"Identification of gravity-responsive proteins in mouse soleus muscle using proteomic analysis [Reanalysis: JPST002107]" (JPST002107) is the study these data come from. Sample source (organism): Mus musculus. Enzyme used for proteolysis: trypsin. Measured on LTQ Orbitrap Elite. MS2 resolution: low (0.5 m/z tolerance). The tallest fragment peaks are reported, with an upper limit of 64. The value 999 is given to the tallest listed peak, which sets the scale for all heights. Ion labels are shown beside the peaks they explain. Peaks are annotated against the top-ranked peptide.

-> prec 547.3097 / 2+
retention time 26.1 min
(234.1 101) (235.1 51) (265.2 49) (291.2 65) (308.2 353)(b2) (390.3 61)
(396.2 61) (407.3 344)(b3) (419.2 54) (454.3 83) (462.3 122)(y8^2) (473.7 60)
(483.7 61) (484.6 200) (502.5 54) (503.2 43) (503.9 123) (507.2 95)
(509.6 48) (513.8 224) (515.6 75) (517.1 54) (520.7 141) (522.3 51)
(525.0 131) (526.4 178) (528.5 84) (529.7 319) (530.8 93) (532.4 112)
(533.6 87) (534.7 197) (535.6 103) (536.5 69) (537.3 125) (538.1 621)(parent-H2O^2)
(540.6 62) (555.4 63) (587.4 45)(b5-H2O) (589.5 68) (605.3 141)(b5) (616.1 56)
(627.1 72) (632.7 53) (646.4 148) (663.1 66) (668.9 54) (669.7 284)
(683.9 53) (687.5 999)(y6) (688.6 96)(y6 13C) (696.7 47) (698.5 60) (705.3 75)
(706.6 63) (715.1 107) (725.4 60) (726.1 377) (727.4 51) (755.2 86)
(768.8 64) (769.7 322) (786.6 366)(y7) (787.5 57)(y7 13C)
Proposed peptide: [+57.0215]-LHVPTSQVR, weak; or LH[+57.0215]VPTSQVR, very weak
Positional isomers that this scan does not fully resolve.